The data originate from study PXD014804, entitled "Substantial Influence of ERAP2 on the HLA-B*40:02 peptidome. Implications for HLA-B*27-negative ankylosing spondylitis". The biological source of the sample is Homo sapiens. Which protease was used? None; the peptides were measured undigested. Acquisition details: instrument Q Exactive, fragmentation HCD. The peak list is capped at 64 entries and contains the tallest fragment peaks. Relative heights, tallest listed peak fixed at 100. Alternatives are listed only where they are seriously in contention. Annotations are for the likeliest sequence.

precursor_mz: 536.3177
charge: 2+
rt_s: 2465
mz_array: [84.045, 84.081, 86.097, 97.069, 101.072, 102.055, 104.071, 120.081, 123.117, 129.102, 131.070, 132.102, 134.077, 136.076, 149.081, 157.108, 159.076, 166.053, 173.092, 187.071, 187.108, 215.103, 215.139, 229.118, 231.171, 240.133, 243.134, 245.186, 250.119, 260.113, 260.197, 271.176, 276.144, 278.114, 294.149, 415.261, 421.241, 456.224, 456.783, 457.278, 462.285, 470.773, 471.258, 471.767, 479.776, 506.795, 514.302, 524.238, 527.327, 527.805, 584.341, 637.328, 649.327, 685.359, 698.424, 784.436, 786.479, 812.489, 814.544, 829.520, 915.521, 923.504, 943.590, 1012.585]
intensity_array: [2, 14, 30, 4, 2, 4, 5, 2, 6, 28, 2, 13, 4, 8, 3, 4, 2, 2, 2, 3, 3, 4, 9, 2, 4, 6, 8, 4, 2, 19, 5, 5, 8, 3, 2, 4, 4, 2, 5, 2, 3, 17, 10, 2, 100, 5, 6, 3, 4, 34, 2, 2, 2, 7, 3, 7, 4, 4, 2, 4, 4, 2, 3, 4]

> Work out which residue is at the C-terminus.
Leucine or isoleucine (L/I).

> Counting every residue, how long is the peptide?
The peptide is 9 residues long.

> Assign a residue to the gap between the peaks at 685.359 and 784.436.
gap=99.077; residue=valine (V); residue mass=99.068

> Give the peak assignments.
132.102: y1 +L, 786.479: y7, 915.521: y8 +E, 685.359: b6, 784.436: b7 +V, 470.773: b8 2+ +R, 271.176: y2-NH3, 923.504: b8-NH3, 527.805: parent-NH3 2+, 84.045: imm E-H2O, 86.097: imm L/I, 101.072: imm Q, 102.055: imm E

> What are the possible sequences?
REVQTAVRL
Conf.: very strong

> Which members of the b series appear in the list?
b6, b7 and b8.

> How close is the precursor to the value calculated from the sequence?
m/z calculated: 536.3171. Resulting error: +1.1 ppm.

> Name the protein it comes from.
Histone H2B type 3-B (H2BC26, Q8N257), residues 93 to 101 (not unique: other genes encoding it, 1).